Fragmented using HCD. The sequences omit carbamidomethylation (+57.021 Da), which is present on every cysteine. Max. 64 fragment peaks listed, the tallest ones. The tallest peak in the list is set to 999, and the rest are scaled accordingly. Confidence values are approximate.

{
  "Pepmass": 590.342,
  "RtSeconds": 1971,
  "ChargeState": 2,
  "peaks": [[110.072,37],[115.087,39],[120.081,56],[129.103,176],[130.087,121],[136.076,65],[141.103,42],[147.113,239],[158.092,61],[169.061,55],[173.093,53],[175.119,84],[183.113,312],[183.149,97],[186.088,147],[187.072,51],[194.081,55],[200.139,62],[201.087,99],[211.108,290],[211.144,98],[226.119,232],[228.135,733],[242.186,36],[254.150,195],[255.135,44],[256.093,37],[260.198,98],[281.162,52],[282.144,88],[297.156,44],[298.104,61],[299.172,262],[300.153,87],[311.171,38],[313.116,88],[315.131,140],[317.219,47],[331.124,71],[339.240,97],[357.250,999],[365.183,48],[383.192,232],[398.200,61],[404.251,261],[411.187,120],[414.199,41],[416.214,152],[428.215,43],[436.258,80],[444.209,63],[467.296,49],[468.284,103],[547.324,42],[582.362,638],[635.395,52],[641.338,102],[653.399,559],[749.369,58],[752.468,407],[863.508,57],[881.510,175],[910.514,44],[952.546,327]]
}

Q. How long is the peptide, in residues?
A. 11 amino acid residues.

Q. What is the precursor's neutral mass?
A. By the relation M = (m/z − 1.00728) × 2, M is 1178.669 Da.

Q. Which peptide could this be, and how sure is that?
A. {"LNAEVAPQPLK": "near certain, 99%"}

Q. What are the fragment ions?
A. y1 (147.11), y2 (260.20), y3 (357.25), y5 (582.36), y6 (653.40), y7 (752.47), y8 (881.51), y9 (952.55), b2 (228.14), b3 (299.17), b4 (428.22), y1-H2O (129.10), y1-NH3 (130.09), y2-H2O (242.19), y3-H2O (339.24), y4-H2O (467.30), y4-NH3 (468.28), y8-H2O (863.51), b2-NH3 (211.11), b3-H2O (281.16), b3-NH3 (282.14), b4-NH3 (411.19), a2 (200.14), int(NA-CO) (158.09), int(AE-CO) (173.09), int(PL-CO) (183.15), int(NA) (186.09), int(AE) (201.09), int(PL) (211.14), int(PQ) (226.12), int(APQ) (297.16), int(AEV) (300.15), int(NAE) (315.13), int(NAEV) (414.20), int(PQPL) (436.26)